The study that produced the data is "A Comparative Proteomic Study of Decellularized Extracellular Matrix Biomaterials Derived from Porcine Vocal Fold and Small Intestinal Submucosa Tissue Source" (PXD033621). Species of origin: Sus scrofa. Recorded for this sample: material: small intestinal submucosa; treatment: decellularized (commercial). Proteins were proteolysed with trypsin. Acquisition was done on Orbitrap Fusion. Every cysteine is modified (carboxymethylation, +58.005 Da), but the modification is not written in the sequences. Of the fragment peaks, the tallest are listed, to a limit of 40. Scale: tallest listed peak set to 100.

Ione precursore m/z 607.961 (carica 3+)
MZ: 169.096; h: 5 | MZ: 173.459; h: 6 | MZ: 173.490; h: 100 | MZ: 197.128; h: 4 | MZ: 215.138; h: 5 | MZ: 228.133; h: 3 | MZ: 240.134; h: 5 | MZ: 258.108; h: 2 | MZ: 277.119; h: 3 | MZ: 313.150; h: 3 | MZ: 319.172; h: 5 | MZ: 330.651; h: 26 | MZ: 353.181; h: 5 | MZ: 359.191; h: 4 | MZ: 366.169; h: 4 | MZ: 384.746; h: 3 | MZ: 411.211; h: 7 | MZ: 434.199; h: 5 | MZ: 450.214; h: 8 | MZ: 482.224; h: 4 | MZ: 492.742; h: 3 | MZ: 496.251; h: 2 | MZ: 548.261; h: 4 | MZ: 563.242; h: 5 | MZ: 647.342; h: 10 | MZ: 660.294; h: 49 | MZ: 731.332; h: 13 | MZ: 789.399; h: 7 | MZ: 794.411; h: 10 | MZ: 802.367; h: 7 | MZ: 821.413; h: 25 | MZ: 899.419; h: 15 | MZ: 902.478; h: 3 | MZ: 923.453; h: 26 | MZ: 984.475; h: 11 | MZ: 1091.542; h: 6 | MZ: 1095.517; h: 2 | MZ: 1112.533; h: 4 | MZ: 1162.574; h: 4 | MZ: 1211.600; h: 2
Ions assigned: 319.172: y3 +SGR | 434.199: y4 +D | 563.242: y5 +E | 660.294: y6 +P | 330.651: y6^2 | 731.332: y7 +A | 366.169: y7^2 | 802.367: y8 +A | 899.419: y9 +P | 450.214: y9^2 | 647.342: b5 | 794.411: b6 +F | 923.453: b7 +E | 1091.542: b9 +PA | 1162.574: b10 +A | 240.134: b2-18 | 169.096: internal PA | 277.119: internal FE
Potential peptides:
1. KEM(diox)LLFEPAAPEDSGR	85%
Molecular formula: C78H124N20O28S
Calculated monoisotopic mass: 1820.8615 Da
Explained intensity: 49%
Backbone bonds with an ion: 9 of 15
Precursor neutral mass: 1820.861 Da
Residues whose order the peaks leave open: K1-L5, S14-R16